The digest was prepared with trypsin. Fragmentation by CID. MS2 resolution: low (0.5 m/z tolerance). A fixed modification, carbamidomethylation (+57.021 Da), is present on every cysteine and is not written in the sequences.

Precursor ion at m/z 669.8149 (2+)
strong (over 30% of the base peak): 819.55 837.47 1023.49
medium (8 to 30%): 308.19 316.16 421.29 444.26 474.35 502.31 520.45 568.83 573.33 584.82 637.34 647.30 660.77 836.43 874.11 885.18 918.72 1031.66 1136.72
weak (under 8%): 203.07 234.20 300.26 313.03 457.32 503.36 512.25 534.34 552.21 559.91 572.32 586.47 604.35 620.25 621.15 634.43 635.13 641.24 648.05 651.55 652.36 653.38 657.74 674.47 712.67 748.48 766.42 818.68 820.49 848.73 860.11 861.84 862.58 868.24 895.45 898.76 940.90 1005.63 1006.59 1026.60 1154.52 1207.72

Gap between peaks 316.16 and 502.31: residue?
The gap amounts to 186.15; the matching residue is tryptophan (W) at residue mass 186.08.

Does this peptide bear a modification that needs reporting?
Yes. To be listed: a heavy SILAC label on R10.

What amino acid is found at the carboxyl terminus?
R, arginine.

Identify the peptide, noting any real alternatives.
#1 MALWYTEMQR(+10)	99%

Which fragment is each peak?
444.26 = y_3; 573.33 = y_4; 674.47 = y_5; 837.47 = y_6; 1023.49 = y_7; 512.25 = y_7++; 1136.72 = y_8; 568.83 = y_8++; 1207.72 = y_9; 604.35 = y_9++; 203.07 = b_2; 316.16 = b_3; 502.31 = b_4; 766.42 = b_6; 895.45 = b_7; 1026.60 = b_8; 1154.52 = b_9; 647.30 = b_5-H2O; 748.48 = b_6-H2O; 474.35 = a_4; 637.34 = a_5; 660.77 = p-H2O++; 503.36 = b_4 iso1

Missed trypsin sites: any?
Missed cleavages: none.

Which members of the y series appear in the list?
y3, y4, y5, y6, y7, y8 and y9.

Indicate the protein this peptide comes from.
Adenylosuccinate lyase (purB, Q99SX9), residues 154 to 163.